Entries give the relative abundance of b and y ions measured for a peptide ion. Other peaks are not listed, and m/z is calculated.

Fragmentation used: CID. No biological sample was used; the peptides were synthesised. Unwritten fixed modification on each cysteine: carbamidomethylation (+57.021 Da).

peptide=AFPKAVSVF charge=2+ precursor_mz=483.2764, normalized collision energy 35
166.086 [0.190] y1
219.113 [0.224] b2
265.155 [0.017] y2
352.187 [0.034] y3
374.224 [1.000] y7^2
400.737 [0.069] b8^2
614.366 [0.086] b6
701.398 [0.017] b7
747.440 [0.689] y7
800.466 [0.328] b8

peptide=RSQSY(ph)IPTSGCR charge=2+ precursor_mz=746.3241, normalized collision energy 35
244.140 [0.100] b2
335.150 [0.030] y2
372.199 [0.110] b3
392.171 [0.110] y3
459.231 [0.020] b4
479.203 [0.250] y4
580.251 [0.040] y5
659.268 [0.120] b11^2
677.304 [1.000] y6
702.261 [0.100] b5
790.388 [0.110] y7
815.345 [0.800] b6
912.398 [0.040] b7
1013.445 [0.100] b8
1033.417 [0.040] y8
1100.477 [0.020] b9
1120.449 [0.200] y9
1157.499 [0.030] b10
1317.529 [0.100] b11
1335.540 [0.090] y11

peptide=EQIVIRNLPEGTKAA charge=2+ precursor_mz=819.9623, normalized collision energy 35
258.108 [0.030] b2
289.187 [0.030] y3
371.193 [0.040] b3
390.235 [0.030] y4
393.721 [0.030] y8^2
447.256 [0.070] y5
470.261 [0.040] b4
483.790 [0.010] b8^2
528.793 [0.020] y10^2
532.317 [0.020] b9^2
576.299 [0.040] y6
583.345 [0.030] b5
585.336 [0.030] y11^2
596.838 [0.020] b10^2
625.349 [0.020] b11^2
634.870 [0.040] y12^2
673.352 [0.440] y7
675.872 [0.110] b12^2
691.412 [0.070] y13^2
739.446 [0.150] b6
755.441 [0.200] y14^2
775.438 [1.000] b14^2
786.436 [0.110] y8
853.489 [0.080] b7
900.479 [0.040] y9
966.573 [0.700] b8
1056.580 [0.090] y10
1063.626 [0.050] b9
1169.664 [0.060] y11
1192.668 [0.190] b10
1249.690 [0.060] b11
1268.732 [0.050] y12
1350.738 [0.160] b12
1381.816 [0.020] y13

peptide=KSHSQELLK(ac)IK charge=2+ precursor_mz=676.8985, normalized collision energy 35
216.134 [0.010] b2
260.197 [0.080] y2
328.739 [0.010] y5^2
353.193 [0.070] b3
393.260 [0.010] y6^2
405.709 [0.020] b7^2
430.302 [0.270] y3
440.225 [0.040] b4
457.289 [0.020] y7^2
500.806 [0.020] y8^2
543.386 [0.180] y4
547.304 [0.580] b9^2
568.284 [0.040] b5
569.335 [1.000] y9^2
603.846 [0.610] b10^2
612.851 [0.780] y10^2
656.471 [0.190] y5
697.326 [0.070] b6
785.513 [0.130] y6
810.410 [0.080] b7
913.572 [0.220] y7
923.495 [0.280] b8
1000.604 [0.540] y8
1093.600 [0.290] b9
1137.663 [0.180] y9
1206.684 [0.240] b10
1224.695 [0.170] y10

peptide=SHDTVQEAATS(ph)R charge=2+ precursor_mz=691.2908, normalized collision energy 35
225.098 [0.900] b2
340.125 [0.470] b3
342.117 [0.110] y2
441.173 [0.360] b4
443.165 [0.170] y3
470.212 [0.020] b9^2
514.202 [0.340] y4
521.732 [0.610] y9^2
540.241 [0.870] b5
579.245 [0.020] y10^2
585.239 [0.620] y5
604.235 [0.110] b11^2
647.775 [0.170] y11^2
668.300 [0.590] b6
714.282 [0.120] y6
797.342 [0.530] b7
842.340 [0.140] y7
868.380 [0.520] b8
939.417 [0.580] b9
941.409 [0.300] y8
1040.464 [0.140] b10
1042.456 [0.580] y9
1157.483 [1.000] y10
1207.463 [0.020] b11

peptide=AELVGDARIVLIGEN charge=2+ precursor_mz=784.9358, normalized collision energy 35
314.171 [0.020] b3
319.125 [0.250] y3
413.239 [0.060] b4
432.209 [0.180] y4
512.793 [0.020] b10^2
545.293 [0.300] y5
569.335 [0.170] b11^2
585.288 [0.020] b6
625.877 [0.290] b12^2
628.354 [0.030] y12^2
644.361 [0.050] y6
654.388 [0.060] b13^2
656.325 [0.020] b7
684.896 [0.060] y13^2
718.909 [0.280] b14^2
749.417 [0.020] y14^2
757.445 [0.080] y7
812.426 [0.050] b8
913.547 [0.030] y8
925.510 [0.090] b9
984.584 [0.040] y9
1024.579 [0.520] b10
1099.611 [0.020] y10
1137.663 [0.370] b11
1156.632 [0.090] y11
1250.747 [1.000] b12
1255.700 [0.020] y12
1307.768 [0.040] b13

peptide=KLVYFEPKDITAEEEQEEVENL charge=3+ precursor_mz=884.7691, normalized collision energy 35
341.255 [0.030] b3
375.187 [0.040] y3
474.256 [0.030] y4
504.318 [0.020] b4
560.805 [0.020] b9^2
603.298 [0.040] y5
617.348 [0.100] b10^2
651.386 [0.060] b5
667.871 [0.110] b11^2
703.390 [0.180] b12^2
732.341 [0.060] y6
767.911 [0.250] b13^2
780.429 [0.110] b6
832.432 [0.160] b14^2
860.400 [0.050] y7
896.954 [0.070] b15^2
936.939 [0.040] y16^2
960.983 [0.220] b16^2
989.442 [0.040] y8
1025.504 [0.260] b17^2
1074.995 [0.030] y18^2
1090.026 [0.630] b18^2
1118.485 [0.080] y9
1120.604 [0.020] b9
1139.560 [1.000] b19^2
1156.526 [0.080] y19^2
1204.081 [0.900] b20^2
1206.060 [0.030] y20^2
1247.527 [0.040] y10
1261.103 [0.410] b21^2
1262.603 [0.650] y21^2
1318.564 [0.030] y11
1419.612 [0.020] y12

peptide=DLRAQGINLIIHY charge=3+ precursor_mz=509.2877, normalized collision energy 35
182.081 [0.021] y1
216.616 [0.011] y3^2
228.632 [0.043] b4^2
229.118 [0.032] b2
292.661 [0.021] b5^2
319.140 [0.021] y2
321.172 [0.021] b6^2
329.700 [0.021] y5^2
377.714 [0.194] b7^2
385.219 [0.032] b3
386.721 [0.108] y6^2
432.224 [0.269] y3
434.735 [0.129] b8^2
443.263 [0.054] y7^2
456.257 [0.097] b4
491.277 [1.000] b9^2
535.803 [0.011] y9^2
545.308 [0.161] y4
547.819 [0.097] b10^2
571.322 [0.021] y10^2
584.315 [0.032] b5
641.337 [0.065] b6
649.372 [0.054] y11^2
658.392 [0.065] y5
672.891 [0.151] b12^2
705.914 [0.108] y12^2
754.421 [0.075] b7
772.435 [0.183] y6
868.464 [0.021] b8

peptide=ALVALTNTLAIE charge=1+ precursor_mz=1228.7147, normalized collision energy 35
468.318 [0.010] b5
683.409 [0.040] b7
761.404 [0.010] y7
784.456 [0.100] b8
874.488 [0.020] y8
897.540 [0.280] b9
945.525 [0.010] y9
968.578 [0.730] b10
1044.594 [0.010] y10
1081.662 [1.000] b11

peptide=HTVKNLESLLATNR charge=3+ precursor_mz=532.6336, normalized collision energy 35
175.119 [0.045] y1
239.114 [0.091] b2
289.162 [0.061] y2
338.182 [0.061] b3
347.206 [0.045] b6^2
387.727 [0.015] y7^2
390.210 [0.394] y3
411.727 [0.182] b7^2
452.248 [0.015] y8^2
455.243 [0.091] b8^2
461.247 [1.000] y4
466.277 [0.030] b4
508.790 [0.030] y9^2
511.785 [0.500] b9^2
568.327 [0.364] b10^2
574.331 [0.849] y5
580.320 [0.045] b5
603.846 [0.136] b11^2
629.859 [0.045] y11^2
654.370 [0.030] b12^2
679.394 [0.167] y12^2
687.415 [0.167] y6
693.404 [0.061] b6
711.391 [0.030] b13^2
729.917 [0.318] y13^2
774.447 [0.364] y7
822.447 [0.061] b7
903.489 [0.076] y8
909.479 [0.015] b8
1022.563 [0.015] b9